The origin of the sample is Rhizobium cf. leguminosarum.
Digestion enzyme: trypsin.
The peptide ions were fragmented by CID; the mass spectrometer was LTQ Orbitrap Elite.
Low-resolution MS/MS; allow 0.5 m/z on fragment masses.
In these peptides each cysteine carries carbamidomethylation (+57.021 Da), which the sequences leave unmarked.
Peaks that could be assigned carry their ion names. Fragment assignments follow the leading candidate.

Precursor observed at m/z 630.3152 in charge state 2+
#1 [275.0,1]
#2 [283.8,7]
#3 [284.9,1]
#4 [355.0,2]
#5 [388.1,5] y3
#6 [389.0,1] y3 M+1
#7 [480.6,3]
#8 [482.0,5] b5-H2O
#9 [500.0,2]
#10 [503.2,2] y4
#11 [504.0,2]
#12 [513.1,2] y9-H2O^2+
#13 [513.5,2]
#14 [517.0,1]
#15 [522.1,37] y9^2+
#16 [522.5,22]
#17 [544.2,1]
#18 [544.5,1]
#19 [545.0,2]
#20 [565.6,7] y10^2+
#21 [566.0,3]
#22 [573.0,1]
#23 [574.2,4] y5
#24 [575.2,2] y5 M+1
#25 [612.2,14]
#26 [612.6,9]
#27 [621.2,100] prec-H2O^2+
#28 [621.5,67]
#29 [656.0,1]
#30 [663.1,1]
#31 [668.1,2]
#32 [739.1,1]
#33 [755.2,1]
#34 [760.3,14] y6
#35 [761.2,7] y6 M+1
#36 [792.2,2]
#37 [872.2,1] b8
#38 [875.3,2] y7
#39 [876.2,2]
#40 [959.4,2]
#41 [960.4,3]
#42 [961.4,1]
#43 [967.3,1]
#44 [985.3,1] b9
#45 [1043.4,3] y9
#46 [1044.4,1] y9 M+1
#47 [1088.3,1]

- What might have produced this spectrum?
  ESPADWADLKK, probability 0.99

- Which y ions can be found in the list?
  y3, y4, y5, y6, y7, y9 and y10.